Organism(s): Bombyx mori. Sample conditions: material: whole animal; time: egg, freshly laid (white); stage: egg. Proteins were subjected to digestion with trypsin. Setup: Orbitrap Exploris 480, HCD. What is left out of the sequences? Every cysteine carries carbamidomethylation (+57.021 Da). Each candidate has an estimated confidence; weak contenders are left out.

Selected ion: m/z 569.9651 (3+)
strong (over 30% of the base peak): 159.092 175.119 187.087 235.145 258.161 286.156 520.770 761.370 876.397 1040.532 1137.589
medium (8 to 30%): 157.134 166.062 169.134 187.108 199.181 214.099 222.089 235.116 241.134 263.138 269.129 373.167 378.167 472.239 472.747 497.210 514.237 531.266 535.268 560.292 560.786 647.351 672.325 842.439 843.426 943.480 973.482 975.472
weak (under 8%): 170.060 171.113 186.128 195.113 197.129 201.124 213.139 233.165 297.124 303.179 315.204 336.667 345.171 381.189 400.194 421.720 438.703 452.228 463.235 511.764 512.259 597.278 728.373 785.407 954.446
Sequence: VWWVPPTGLHSCLR
Estimated probability: 0.99
Other candidates: n/a
Explained intensity: 58% | Bonds covered: 10 of 13 | Measured neutral mass: 1706.873 Da | Residues whose order the peaks leave open: V1-W2, S11-L13
Annotated peaks: 175.119 (y1); 535.268 (y4); 672.325 (y5); 336.667 (y5++); 785.407 (y6); 842.439 (y7); 421.720 (y7++); 943.480 (y8); 1040.532 (y9); 520.770 (y9++); 1137.589 (y10); 286.156 (b2); 472.239 (b3); 463.235 (y8-H2O++); 511.764 (y9-H2O++); 512.259 (y9-NH3++); 560.292 (y10-H2O++); 560.786 (y10-NH3++); 258.161 (a2); 169.134 (int VP-CO); 171.113 (int GL); 195.113 (int PP); 197.129 (int VP); 345.171 (int WW-CO); 373.167 (int WW); 159.092 (imm(W))